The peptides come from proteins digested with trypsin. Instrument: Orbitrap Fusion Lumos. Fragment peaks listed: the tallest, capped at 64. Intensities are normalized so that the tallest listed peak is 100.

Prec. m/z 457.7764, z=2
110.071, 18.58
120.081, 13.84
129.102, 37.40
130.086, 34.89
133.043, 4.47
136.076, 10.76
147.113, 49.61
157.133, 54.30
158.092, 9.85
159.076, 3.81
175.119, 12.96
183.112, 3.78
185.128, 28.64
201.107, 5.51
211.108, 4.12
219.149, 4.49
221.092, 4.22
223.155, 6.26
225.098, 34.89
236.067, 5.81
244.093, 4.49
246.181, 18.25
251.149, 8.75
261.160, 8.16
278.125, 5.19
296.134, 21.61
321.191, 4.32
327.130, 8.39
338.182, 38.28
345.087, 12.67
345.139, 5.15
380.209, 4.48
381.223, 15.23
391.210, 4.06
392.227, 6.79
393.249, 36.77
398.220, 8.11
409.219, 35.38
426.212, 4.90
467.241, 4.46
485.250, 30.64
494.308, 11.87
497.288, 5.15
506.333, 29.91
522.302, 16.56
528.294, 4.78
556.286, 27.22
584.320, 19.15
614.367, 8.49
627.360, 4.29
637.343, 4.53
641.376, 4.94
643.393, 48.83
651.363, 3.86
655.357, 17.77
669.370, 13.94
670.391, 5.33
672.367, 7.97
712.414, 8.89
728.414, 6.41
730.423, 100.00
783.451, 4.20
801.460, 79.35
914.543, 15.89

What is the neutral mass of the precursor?
913.538 Da, where the mass equals 2 times (m/z − 1.00728).

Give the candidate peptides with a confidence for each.
* LASHIFVK (prob. 0.99)

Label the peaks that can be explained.
110.07: Imm-H | 120.08: Imm-F | 129.10: y1-H2O | 130.09: y1-NH3 | 147.11: y1 | 157.13: a2 | 159.08: int AS | 185.13: b2 | 223.16: int HI-CO | 225.10: int SH | 246.18: y2 | 251.15: int HI | 261.16: int IF | 278.13: int ASH-H2O | 296.13: int ASH | 338.18: int SHI | 381.22: a4 | 391.21: b4-H2O | 392.23: y7-H2O²⁺ | 393.25: y3 | 398.22: int HIF | 409.22: b4 | 485.25: int SHIF | 494.31: a5 | 497.29: int HIFV | 506.33: y4 | 522.30: b5 | 641.38: a6 | 643.39: y5 | 651.36: b6-H2O | 669.37: b6 | 712.41: y6-H2O | 730.42: y6 | 783.45: y7-H2O | 801.46: y7 | 914.54: prec

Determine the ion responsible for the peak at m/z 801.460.
Assignment for m/z 801.460: y7, i.e. the last 7 residues (ASHIFVK), charge 1+.

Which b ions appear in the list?
b2, b4, b5 and b6.